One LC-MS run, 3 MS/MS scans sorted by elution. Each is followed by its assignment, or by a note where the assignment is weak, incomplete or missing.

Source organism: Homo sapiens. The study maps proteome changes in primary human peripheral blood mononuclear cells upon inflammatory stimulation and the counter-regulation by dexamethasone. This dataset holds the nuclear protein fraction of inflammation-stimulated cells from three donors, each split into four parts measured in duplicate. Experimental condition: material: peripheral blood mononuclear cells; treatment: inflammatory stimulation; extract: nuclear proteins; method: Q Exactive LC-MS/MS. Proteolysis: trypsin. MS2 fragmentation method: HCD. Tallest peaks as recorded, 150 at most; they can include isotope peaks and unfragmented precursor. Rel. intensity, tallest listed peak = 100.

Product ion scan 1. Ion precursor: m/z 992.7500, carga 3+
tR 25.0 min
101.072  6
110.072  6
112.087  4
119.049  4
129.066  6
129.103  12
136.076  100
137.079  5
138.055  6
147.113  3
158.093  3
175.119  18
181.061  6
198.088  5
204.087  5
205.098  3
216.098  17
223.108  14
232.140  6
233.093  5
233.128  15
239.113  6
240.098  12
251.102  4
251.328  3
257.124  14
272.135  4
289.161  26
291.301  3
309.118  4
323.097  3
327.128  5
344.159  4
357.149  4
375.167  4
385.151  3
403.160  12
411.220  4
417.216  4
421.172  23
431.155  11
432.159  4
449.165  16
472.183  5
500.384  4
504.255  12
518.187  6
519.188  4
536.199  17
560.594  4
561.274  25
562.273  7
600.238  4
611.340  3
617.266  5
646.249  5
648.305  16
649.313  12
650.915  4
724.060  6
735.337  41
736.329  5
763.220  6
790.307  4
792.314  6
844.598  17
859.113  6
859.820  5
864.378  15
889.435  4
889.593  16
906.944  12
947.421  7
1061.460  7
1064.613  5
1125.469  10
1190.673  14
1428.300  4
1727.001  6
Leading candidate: QSSYSQQPYNN[Deamidated]QGQQQNMESSGSQGGR
Estimated confidence: doubtful, 15%
Other contenders: QSSYSQQPYN[Deamidated]NQGQQQNMESSGSQGGR [doubtful, 10%]; QSSYSQQPYNNQGQQQN[Deamidated]MESSGSQGGR [doubtful, 10%]; QSSYSQQ[Deamidated]PYNNQGQQQNMESSGSQGGR [doubtful, 10%]
Too few site-determining ions to place the modification firmly.
Interpreted peaks, taking the likeliest candidate: a(1) at 101.07 | imm. R-NH3 at 112.09 | imm. Y at 136.08 | imm. Y isotope at 137.08 | y(1)-NH3 at 158.09 | y(1) at 175.12 | b(2)-H2O at 198.09 | b(2) at 216.10 | internal SY-CO at 223.11 | y(2) at 232.14 | internal SY-H2O at 233.09 | internal SY at 251.10 | internal QQ at 257.12 | y(3)-NH3 at 272.14 | y(3) at 289.16 | internal SQQ at 344.16 | internal PYN at 375.17 | y(4) at 417.22 | b(4)-NH3 at 449.17 | y(5) at 504.26 | b(5)-NH3 at 536.20 | y(6) at 561.27 | y(6) isotope at 562.27 | y(7) at 648.31 | y(7) isotope at 649.31 | y(8) at 735.34 | b(7)-NH3 at 792.31 | y(9) at 864.38

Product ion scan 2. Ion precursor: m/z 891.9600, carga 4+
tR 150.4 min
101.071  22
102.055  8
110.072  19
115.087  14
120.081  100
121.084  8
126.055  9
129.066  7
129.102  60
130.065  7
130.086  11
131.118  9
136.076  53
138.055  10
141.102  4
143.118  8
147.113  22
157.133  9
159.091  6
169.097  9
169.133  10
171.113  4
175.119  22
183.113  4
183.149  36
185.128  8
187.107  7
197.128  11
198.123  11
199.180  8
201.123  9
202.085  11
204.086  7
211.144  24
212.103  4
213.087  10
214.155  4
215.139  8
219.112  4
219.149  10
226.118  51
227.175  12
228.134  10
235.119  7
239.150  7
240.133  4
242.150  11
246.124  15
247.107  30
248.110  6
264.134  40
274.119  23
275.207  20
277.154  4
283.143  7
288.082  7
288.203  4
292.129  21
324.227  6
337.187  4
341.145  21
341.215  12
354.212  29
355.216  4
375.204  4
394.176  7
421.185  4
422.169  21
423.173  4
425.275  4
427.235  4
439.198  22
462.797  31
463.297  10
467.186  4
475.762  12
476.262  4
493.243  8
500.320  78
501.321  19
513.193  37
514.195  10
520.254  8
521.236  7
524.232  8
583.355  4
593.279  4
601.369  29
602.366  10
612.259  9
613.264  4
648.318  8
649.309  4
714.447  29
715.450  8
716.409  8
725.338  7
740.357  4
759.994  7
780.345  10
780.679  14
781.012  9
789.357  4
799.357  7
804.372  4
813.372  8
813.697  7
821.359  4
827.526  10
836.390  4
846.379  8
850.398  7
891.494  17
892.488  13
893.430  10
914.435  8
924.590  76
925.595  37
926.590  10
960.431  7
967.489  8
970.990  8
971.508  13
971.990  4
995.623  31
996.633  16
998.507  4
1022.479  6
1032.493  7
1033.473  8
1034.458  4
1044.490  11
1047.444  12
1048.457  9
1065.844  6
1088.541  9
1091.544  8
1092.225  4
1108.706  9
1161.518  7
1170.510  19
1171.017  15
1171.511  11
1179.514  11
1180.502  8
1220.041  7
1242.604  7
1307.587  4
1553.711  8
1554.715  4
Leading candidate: QYFVQWC[Carbamidomethyl]ADRNFTKPQDGDVIAPLITPQKK selected as M+1
Estimated confidence: fairly confident, 85%
Interpreted peaks: a(1) at 101.07 | imm. F at 120.08 | imm. F isotope at 121.08 | y(1)-H2O at 129.10 | y(1)-NH3 at 130.09 | imm. Y at 136.08 | internal AP-CO at 141.10 | y(1) at 147.11 | internal IA-CO at 157.13 | imm. W at 159.09 | internal AP at 169.10 | internal PL-CO at 183.15 | internal IA at 185.13 | internal IT-H2O at 197.13 | internal PQ-CO at 198.12 | internal LI-CO at 199.18 | y(5) 3+ at 201.12 | internal PL at 211.14 | internal IT at 215.14 | internal PQ at 226.12 | internal LI at 227.18 | internal VQ at 228.13 | y(4)-NH3 2+ at 242.15 | a(2) at 264.13 | b(2)-H2O at 274.12 | y(2) at 275.21 | internal DGD at 288.08 | b(2) at 292.13 | internal PLI at 324.23 | internal PQD at 341.15 | internal KPQ at 354.21 | internal KPQ isotope at 355.22 | internal FVQ at 375.20 | b(3)-H2O at 421.19 | b(3)-NH3 at 422.17 | b(3)-NH3 isotope at 423.17 | internal PLIT at 425.28 | b(3) at 439.20 | y(8) 2+ at 462.80 | y(8) 2+ isotope at 463.30 | y(4) at 500.32 | y(4) isotope at 501.32 | internal PQDGD at 513.19 | internal PQDGD isotope at 514.20 | b(4)-H2O at 520.25 | b(4)-NH3 at 521.24 | y(5)-H2O at 583.36 | y(5) at 601.37 | y(5) isotope at 602.37 | internal PQDGDV at 612.26 | internal PQDGDV isotope at 613.26 | b(5)-H2O at 648.32 | y(6) at 714.45 | y(6) isotope at 715.45 | b(12)-H2O 2+ at 799.36 | y(7) at 827.53 | y(8) at 924.59 | y(8) isotope at 925.60 | y(9) at 995.62 | y(9) isotope at 996.63 | y(10) at 1108.71 | b(19)-NH3 2+ at 1170.51 | b(19)-NH3 2+ isotope at 1171.02 | b(19)-NH3 2+ 2nd isotope at 1171.51 | b(9)-H2O at 1180.50 | b(20)-NH3 2+ at 1220.04

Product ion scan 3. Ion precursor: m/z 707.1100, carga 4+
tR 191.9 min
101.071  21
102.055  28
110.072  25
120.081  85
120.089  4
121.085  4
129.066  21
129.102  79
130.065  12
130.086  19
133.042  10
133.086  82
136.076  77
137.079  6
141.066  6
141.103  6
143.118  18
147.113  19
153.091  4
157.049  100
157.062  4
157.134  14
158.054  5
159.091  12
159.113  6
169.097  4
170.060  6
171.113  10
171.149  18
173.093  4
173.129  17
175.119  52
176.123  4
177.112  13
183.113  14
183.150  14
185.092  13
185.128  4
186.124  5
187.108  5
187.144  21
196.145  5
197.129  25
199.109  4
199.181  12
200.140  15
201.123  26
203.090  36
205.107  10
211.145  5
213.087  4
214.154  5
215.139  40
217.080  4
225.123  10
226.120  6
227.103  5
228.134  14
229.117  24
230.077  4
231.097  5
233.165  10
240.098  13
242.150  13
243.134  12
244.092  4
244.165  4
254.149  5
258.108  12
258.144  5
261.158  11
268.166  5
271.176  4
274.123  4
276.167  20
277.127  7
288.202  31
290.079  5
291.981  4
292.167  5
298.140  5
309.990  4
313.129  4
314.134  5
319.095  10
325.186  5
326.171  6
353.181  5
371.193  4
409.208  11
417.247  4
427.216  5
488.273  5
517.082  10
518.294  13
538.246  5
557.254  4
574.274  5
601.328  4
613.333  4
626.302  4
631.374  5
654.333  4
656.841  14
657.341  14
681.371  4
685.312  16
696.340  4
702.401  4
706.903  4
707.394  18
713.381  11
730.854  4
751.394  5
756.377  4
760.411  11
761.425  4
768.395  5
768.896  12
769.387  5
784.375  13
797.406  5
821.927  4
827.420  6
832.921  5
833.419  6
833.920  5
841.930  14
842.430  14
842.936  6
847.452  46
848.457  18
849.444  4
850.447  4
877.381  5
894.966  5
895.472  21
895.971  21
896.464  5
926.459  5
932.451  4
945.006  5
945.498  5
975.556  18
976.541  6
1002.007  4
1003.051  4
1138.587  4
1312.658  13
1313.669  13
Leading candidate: ELTTEIDNNIEQISSYKSEITELR
Estimated confidence: confident, 99%
Interpreted peaks: imm. Q at 101.07 | a(1) at 102.06 | imm. Y at 136.08 | imm. Y isotope at 137.08 | y(1) at 175.12 | y(1) isotope at 176.12 | a(2) at 215.14 | b(2)-H2O at 225.12 | b(2) at 243.13 | y(2)-NH3 at 271.18 | y(2) at 288.20 | b(3)-H2O at 326.17 | internal IEQ-H2O at 353.18 | internal IEQ at 371.19 | y(3) at 417.25 | b(4)-H2O at 427.22 | y(8) 2+ at 488.27 | y(4) at 518.29 | b(5) at 574.27 | y(10) 2+ at 613.33 | y(5) at 631.37 | y(11) 2+ at 656.84 | y(11) 2+ isotope at 657.34 | y(12) 2+ at 713.38 | y(19) 3+ at 751.39 | y(6) at 760.41 | y(13)-H2O 2+ at 768.40 | y(13)-NH3 2+ at 768.90 | b(7)-H2O at 784.38 | y(14)-H2O 2+ at 832.92 | y(14)-NH3 2+ at 833.42 | y(14)-NH3 2+ isotope at 833.92 | y(14) 2+ at 841.93 | y(14) 2+ isotope at 842.43 | y(14) 2+ 2nd isotope at 842.94 | y(7) at 847.45 | y(7) isotope at 848.46 | y(8) at 975.56 | y(11) at 1312.66 | y(11) isotope at 1313.67